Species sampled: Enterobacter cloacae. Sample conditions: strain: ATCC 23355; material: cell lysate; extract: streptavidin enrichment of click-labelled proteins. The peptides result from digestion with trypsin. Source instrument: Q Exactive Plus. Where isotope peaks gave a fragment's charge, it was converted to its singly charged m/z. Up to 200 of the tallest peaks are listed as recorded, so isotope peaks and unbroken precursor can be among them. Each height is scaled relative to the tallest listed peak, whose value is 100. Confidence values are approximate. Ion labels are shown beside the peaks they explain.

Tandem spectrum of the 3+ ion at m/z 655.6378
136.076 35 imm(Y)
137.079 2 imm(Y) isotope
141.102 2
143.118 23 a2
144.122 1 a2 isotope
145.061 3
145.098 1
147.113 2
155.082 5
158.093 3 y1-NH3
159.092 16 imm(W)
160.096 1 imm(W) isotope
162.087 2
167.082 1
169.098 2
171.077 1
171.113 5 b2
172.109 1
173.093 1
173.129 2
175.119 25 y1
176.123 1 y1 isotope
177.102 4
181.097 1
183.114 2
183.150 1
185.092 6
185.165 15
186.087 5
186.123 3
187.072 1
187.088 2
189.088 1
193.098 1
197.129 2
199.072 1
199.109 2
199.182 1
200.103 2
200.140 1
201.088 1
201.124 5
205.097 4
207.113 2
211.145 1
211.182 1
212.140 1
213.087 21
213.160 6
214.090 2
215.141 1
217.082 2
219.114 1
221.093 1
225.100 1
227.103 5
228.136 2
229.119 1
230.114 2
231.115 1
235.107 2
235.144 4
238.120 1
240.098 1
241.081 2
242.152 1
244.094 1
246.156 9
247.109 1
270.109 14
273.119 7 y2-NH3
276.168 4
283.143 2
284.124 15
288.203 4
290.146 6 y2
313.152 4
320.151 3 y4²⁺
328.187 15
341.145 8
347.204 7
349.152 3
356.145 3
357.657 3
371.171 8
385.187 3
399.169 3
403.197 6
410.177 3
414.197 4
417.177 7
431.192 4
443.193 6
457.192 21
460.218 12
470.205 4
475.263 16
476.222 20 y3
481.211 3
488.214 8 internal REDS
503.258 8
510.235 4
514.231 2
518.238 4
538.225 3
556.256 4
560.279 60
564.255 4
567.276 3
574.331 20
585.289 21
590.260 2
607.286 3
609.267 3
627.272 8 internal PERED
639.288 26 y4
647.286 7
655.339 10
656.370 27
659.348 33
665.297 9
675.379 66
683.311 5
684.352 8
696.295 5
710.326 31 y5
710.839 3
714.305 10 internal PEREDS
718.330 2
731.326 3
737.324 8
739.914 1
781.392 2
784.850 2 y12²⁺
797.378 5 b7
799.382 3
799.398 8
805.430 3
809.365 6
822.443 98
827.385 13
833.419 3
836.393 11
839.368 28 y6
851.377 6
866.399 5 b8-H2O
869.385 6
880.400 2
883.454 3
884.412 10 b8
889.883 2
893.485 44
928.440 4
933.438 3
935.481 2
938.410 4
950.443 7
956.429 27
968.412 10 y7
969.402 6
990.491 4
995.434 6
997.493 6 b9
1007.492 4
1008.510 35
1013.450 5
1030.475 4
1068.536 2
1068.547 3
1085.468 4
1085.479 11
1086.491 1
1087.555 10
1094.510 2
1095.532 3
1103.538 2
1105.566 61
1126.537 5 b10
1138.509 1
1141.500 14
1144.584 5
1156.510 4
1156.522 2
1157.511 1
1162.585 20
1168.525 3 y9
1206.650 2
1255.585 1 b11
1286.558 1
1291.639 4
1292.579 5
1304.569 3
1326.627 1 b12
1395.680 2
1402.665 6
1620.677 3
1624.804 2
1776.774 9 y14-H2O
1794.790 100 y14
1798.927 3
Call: GLPEREDSLEEAYWDR (99%)
Modified residues: none
Elemental formula: C85H125N23O31
Share of listed intensity explained: 26%
Bond coverage: 11 of 15
Order taken from the database: G1-L2, P3-E4, R5-D7